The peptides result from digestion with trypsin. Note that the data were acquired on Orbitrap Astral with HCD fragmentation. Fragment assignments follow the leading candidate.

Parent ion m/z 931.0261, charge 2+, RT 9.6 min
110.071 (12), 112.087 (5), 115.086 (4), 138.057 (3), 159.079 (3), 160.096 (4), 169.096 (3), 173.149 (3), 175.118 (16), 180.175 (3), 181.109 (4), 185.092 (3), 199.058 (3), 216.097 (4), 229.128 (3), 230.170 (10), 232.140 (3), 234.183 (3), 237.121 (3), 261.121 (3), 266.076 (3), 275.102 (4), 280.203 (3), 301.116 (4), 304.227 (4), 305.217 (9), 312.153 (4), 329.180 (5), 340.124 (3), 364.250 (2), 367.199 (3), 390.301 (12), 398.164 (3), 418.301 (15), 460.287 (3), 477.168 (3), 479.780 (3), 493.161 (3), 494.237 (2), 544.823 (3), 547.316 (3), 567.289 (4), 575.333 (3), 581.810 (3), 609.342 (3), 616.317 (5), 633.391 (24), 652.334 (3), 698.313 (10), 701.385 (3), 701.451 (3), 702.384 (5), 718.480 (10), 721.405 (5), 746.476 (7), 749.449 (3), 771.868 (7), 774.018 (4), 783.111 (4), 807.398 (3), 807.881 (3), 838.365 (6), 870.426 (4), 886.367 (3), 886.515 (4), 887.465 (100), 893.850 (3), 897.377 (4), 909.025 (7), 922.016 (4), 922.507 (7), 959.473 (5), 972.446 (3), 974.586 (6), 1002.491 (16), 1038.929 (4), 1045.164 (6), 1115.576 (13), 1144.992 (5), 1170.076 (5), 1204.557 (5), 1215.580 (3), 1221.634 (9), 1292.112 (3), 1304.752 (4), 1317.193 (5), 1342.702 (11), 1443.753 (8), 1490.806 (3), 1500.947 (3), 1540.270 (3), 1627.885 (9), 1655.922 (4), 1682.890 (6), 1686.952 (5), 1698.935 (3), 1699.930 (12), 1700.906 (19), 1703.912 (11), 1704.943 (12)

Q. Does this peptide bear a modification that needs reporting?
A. Yes, this peptide carries a TMTpro tag on the N-terminus.

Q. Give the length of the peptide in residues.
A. 15 residues in total.

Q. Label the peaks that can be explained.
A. {"y1 +R": 175.118, "y4 +TAL": 460.287, "y6 +QN": 702.384, "y9 +GGA": 887.465, "y10 +D": 1002.491, "y11 +L": 1115.576, "y13 +NI": 1342.702, "y14 +T": 1443.753, "b1 +[+304.2071]-L": 418.301, "b3 +TN": 633.391, "b4 +I": 746.476, "b6 +LD": 974.586, "b14": 1686.952, "y9-NH3": 870.426, "a1": 390.301, "a4": 718.480, "prec-H2O²⁺": 922.016, "prec-NH3²⁺": 922.507, "internal DGGA": 301.116, "internal TNI": 329.180, "immonium R-NH3": 112.087}

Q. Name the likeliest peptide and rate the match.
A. {"[+304.2071]-LTNILDGGAQNTALR": "99%"}